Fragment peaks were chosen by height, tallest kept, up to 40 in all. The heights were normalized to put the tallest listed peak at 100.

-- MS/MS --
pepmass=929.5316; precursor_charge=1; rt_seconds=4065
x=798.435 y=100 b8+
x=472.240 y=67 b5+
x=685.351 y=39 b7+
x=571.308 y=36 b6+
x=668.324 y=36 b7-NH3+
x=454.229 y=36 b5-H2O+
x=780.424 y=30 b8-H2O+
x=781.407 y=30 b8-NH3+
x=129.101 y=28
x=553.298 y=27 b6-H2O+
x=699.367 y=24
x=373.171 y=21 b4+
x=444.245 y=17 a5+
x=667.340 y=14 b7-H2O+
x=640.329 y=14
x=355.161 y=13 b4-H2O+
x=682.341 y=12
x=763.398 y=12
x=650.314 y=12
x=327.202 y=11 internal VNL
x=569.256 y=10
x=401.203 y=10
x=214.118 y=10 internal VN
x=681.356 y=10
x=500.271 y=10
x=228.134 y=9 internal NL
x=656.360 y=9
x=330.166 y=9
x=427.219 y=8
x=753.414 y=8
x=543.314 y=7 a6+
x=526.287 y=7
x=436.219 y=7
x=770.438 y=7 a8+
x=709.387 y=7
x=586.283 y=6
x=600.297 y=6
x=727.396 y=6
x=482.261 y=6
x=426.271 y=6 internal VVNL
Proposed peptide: GSLDVVNLL [0.85]; AATEVVNIL [0.05]
More than one sequence is compatible with the scan.
PTMs: none | Monoisotopic mass: 928.5229 Da | Precursor neutral mass: 928.524 Da | Residues the ladder does not order: G1-D4

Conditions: Species in the dataset: Homo sapiens and Human immunodeficiency virus 1. Sample details: strain: CD4.221-C*12:02; material: B lymphoblastoid cells; treatment: HIV-1 NL4-3 PolV472A infection; genotype: virus Pol V472A mutant; time: 3 days post infection; extract: HLA class I peptides (W6/32 immunoprecipitation); fraction: even fraction pool. No digest: the peptides were measured without adding a protease. For these measurements the instrument was Q Exactive HF.